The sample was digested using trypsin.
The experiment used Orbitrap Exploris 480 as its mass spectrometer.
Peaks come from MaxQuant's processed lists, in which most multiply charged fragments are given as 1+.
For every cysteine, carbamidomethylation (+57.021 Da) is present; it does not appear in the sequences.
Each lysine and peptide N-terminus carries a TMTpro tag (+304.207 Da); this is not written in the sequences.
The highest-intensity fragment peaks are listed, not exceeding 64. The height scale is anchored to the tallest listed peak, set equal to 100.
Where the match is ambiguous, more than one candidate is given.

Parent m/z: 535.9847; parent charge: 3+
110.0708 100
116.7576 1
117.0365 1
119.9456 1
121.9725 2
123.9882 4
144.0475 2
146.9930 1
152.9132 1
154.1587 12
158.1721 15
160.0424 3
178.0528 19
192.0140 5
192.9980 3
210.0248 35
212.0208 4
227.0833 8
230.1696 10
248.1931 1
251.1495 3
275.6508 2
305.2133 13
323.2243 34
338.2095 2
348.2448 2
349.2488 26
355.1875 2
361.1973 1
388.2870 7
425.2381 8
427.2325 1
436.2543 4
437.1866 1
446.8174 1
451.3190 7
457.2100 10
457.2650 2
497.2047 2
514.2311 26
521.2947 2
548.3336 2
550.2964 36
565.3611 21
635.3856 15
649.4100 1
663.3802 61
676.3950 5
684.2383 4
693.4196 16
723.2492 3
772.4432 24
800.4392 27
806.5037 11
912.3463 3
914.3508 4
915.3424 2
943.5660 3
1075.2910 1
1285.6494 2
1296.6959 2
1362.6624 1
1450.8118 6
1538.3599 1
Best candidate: MNLHLQNK
Estimated confidence: almost certain
Also possible: none close
Modified residues: only the fixed ones; Monoisotopic mass: 1604.9318 Da; Mass error: +0.3 ppm; Matched intensity: 55%; Stretches of unproven order: none
Annotation: y1 +K = 451.3190 | y2 +N = 565.3611 | y3 +Q = 693.4196 | y4 +L = 806.5037 | y5 +H = 943.5660 | b1 +M = 436.2543 | b2 +N = 550.2964 | b3 +L = 663.3802 | b4 +H = 800.4392 | b5^2 +L = 457.2650 | b6^2 +Q = 521.2947 | y2-NH3 = 548.3336 | y3-NH3 = 676.3950 | a3 = 635.3856 | a4 = 772.4432 | internal LH = 251.1495 | imm H = 110.0708 | tag ion = 305.2133